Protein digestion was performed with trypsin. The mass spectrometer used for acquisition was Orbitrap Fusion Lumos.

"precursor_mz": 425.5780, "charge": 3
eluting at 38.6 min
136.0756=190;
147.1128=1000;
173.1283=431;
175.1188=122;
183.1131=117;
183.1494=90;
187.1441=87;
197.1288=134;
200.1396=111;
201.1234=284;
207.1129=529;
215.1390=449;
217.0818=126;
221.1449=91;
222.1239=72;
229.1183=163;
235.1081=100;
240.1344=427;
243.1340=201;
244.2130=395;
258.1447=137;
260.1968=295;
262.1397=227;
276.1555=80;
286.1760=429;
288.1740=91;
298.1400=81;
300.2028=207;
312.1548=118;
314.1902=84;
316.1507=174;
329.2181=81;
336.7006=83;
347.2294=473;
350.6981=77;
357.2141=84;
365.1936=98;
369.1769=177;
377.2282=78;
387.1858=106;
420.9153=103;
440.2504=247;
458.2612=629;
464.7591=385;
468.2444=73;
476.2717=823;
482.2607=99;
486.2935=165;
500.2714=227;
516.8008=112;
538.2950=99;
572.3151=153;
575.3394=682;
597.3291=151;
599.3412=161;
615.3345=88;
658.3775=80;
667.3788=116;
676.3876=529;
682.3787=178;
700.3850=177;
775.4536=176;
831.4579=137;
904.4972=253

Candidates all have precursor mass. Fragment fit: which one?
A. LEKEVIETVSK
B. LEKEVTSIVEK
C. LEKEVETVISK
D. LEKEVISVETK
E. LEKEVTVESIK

LEKEVTVESIK, option E.

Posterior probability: 0.99
Peak identities: y1 at 147.1128, int. VT-CO at 173.1283, int. VT-H2O at 183.1131, int. VT at 201.1234, a2 at 215.1390, int. ES at 217.0818, int. EV at 229.1183, int. EK-H2O at 240.1344, b2 at 243.1340, int. EK at 258.1447, y2 at 260.1968, y5²⁺ at 288.1740, int. VES-H2O at 298.1400, int. VES at 316.1507, y3-H2O at 329.2181, y3 at 347.2294, b6²⁺ at 350.6981, int. KEV at 357.2141, int. EKE-H2O at 369.1769, int. EKE at 387.1858, y4-H2O at 458.2612, y4 at 476.2717, b4-H2O at 482.2607, b4 at 500.2714, y9²⁺ at 516.8008, y10-H2O²⁺ at 572.3151, y5 at 575.3394, b5 at 599.3412, y6-H2O at 658.3775, y6 at 676.3876, b6-H2O at 682.3787, b6 at 700.3850, y7 at 775.4536, y8 at 904.4972